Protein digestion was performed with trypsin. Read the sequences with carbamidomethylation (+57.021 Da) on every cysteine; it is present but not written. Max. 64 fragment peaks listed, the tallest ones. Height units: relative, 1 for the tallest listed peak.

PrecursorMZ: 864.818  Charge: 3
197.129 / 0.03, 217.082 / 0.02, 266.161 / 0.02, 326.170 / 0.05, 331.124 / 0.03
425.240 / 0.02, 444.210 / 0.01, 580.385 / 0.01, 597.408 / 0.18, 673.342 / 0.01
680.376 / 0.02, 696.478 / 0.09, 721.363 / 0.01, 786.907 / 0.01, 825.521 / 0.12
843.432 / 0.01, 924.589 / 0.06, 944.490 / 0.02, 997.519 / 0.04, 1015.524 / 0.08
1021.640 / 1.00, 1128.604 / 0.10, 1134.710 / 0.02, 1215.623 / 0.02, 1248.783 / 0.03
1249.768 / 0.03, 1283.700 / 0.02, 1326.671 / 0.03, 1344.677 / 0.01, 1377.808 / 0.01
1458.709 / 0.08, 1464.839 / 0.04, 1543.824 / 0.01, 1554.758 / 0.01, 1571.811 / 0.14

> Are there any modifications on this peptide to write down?
No modification to report.

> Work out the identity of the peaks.
| m/z | ion |
|---|---|
| 597.408 | y5 |
| 696.478 | y6 |
| 825.521 | y7 |
| 924.589 | y8 |
| 1021.640 | y9 |
| 1134.710 | y10 |
| 1248.783 | y11 |
| 1377.808 | y12 |
| 1464.839 | y13 |
| 266.161 | b2 |
| 680.376 | b6 |
| 843.432 | b7 |
| 944.490 | b8 |
| 1015.524 | b9 |
| 1128.604 | b10 |
| 1215.623 | b11 |
| 1344.677 | b12 |
| 1458.709 | b13 |
| 1571.811 | b14 |
| 580.385 | y5-NH3 |
| 997.519 | b9-H2O |
| 1326.671 | b12-H2O |
| 721.363 | b13-NH3(2+) |
| 1554.758 | b14-NH3 |
| 197.129 | internal PV |
| 217.082 | internal SE |
| 326.170 | internal PVE |
| 331.124 | internal SEN |
| 425.240 | internal PVEV |
| 444.210 | internal LSEN |

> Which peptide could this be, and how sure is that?
HKLTEAYTALSENLPVEVPIVIR (99%)

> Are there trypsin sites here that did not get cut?
1, namely after K2.

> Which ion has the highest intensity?
m/z 1021.640 corresponds to y9, i.e. the last 9 residues (PVEVPIVIR), charge 1+.

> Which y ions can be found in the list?
y5, y6, y7, y8, y9, y10, y11, y12 and y13.